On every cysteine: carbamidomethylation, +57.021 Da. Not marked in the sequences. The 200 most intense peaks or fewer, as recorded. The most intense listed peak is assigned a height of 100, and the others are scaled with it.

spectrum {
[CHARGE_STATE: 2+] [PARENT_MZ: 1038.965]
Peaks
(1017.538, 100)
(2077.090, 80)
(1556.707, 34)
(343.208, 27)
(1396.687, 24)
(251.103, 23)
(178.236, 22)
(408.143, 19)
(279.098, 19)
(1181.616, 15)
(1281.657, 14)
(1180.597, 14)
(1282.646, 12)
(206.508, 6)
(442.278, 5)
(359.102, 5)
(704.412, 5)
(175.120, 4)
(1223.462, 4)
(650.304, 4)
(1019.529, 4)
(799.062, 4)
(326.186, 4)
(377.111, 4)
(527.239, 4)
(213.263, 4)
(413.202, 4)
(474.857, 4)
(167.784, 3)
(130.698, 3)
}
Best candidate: DYELCDTYPSEVYVPAR
Posterior probability: 99%
Formula: C92H133N21O32S
Calculated mass: 2075.9146 Da
Share of listed intensity explained: 64%
Bonds covered: 11 of 16
Observed mass: 2075.915 Da
Assigned peaks:
175.12  y1
251.10  a2
279.10  b2
326.19  y3-NH3
343.21  y3
359.10  int. CDT-H2O
377.11  int. CDT
408.14  b3
413.20  int. PSEV
442.28  y4
704.41  y6
1017.54  y9
1180.60  y10
1281.66  y11
1396.69  y12
1556.71  y13

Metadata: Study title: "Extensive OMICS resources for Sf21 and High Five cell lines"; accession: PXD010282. The study's record names Spodoptera frugiperda and Trichoplusia ni. Recorded for this sample: strain: High Five; material: cells; extract: tryptic peptides, high pH reversed-phase prefractionated; method: MaxQuant Andromeda peak list, HCD FTMS. Proteolysis: trypsin. Where isotope peaks gave a fragment's charge, it was converted to its singly charged m/z.